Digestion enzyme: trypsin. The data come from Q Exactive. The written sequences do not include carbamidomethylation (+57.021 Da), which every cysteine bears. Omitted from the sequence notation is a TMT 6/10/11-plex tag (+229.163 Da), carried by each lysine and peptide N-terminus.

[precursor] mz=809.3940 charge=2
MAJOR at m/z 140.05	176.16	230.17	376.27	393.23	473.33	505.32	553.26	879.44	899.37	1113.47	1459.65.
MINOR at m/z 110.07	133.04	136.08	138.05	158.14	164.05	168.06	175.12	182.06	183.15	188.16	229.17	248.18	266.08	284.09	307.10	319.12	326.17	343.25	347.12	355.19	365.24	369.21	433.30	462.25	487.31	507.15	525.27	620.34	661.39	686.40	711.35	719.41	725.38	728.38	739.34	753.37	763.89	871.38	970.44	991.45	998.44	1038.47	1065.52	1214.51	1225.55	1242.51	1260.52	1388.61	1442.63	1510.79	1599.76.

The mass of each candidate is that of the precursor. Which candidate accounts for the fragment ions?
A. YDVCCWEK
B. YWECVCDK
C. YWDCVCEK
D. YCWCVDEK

The answer is YCWCVDEK, option D.

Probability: 99%
Ion assignments: 376.27 is y1 | 505.32 is y2 | 620.34 is y3 | 719.41 is y4 | 879.44 is y5 | 1065.52 is y6 | 1225.55 is y7 | 393.23 is b1 | 553.26 is b2 | 739.34 is b3 | 899.37 is b4 | 998.44 is b5 | 1113.47 is b6 | 1242.51 is b7 | 487.31 is y2-H2O | 365.24 is a1 | 525.27 is a2 | 711.35 is a3 | 871.38 is a4 | 970.44 is a5 | 1214.51 is a7 | 319.12 is internal-CW-CO | 347.12 is internal-CW | 507.15 is internal-CWC | 133.04 is immonium C(cam) | 136.08 is immonium Y | 230.17 is intact tag